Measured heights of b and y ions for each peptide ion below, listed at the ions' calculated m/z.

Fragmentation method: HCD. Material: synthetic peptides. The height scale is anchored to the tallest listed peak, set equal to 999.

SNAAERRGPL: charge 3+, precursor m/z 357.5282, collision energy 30
132.102 114 y1
202.082 156 b2
229.155 260 y2
286.176 21 y3
299.693 291 y5 2+
364.214 166 y6 2+
399.733 302 y7 2+
435.251 999 y8 2+
442.277 42 y4
492.273 468 y9 2+

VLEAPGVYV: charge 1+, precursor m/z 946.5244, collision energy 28
213.160 80 b2
281.150 60 y2
342.202 110 b3
380.218 10 y3
413.239 100 b4
510.292 20 b5
534.292 999 y5
567.314 70 b6
605.329 150 y6
666.382 210 b7
829.445 70 b8

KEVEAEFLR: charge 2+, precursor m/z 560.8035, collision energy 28
175.119 80 y1
258.145 70 b2
288.203 20 y2
357.213 100 b3
435.271 90 y3
486.256 40 b4
557.293 10 b5
564.314 100 y4
635.351 320 y5
686.336 30 b6
764.394 470 y6
833.404 30 b7
863.462 999 y7
946.488 30 b8
992.505 879 y8

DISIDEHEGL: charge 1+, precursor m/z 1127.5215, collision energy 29
229.118 70 b2
316.150 230 b3
318.166 20 y3
429.234 30 b4
455.225 999 y4
544.261 100 b5
584.267 340 y5
673.304 140 b6
699.294 380 y6
810.363 769 b7
812.378 140 y7
899.411 280 y8
939.405 929 b8
996.427 300 b9
1012.495 150 y9

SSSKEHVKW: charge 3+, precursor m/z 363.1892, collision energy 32
175.071 440 b2
205.097 659 y1
285.163 80 y4 2+
328.654 40 b6 2+
333.192 999 y2
349.685 40 y5 2+
413.732 260 y6 2+
432.261 190 y3
457.248 509 y7 2+
500.764 220 y8 2+
656.300 80 b6
698.362 340 y5
826.457 100 y6

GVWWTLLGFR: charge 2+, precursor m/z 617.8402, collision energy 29
157.097 60 b2
175.119 80 y1
322.187 60 y2
343.176 210 b3
379.209 370 y3
492.293 250 y4
529.256 40 b4
539.795 30 y8 2+
605.377 320 y5
630.303 10 b5
706.425 999 y6
743.388 10 b6
892.504 819 y7
1060.562 10 b9
1078.583 230 y8